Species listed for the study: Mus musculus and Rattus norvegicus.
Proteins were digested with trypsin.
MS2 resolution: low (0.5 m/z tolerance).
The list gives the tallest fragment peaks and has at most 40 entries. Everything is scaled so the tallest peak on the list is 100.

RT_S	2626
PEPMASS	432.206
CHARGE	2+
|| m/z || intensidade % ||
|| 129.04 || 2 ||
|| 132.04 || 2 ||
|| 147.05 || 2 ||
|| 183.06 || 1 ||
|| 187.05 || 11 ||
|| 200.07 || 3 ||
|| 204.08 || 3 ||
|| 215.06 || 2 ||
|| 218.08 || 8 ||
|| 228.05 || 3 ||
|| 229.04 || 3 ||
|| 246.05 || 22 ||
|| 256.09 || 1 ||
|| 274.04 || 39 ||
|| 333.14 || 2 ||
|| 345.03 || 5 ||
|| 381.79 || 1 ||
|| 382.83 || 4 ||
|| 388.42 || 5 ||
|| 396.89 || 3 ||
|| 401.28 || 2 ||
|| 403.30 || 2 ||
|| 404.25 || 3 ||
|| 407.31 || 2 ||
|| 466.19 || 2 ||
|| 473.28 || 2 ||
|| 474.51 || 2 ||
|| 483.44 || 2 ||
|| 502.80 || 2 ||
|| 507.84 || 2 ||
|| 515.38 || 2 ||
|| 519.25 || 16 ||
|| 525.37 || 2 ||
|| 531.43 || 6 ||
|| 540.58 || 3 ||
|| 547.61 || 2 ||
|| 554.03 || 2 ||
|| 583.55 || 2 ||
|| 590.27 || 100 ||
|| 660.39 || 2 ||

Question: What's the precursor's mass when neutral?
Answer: Subtract 1.00728 from the m/z and multiply the result by 2: 862.397 Da.

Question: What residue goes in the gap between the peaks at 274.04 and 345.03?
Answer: Delta = 70.99; match: alanine (A) (residue mass 71.04).

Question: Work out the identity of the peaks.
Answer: y_2 (204.08), y_4 (519.25), y_5 (590.27), b_2 (274.04), b_3 (345.03), b_5 (660.39), y_1-H2O (129.04), y_2-NH3 (187.05), a_2 (246.05)

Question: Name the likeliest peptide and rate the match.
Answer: SWAWEGK (near certain)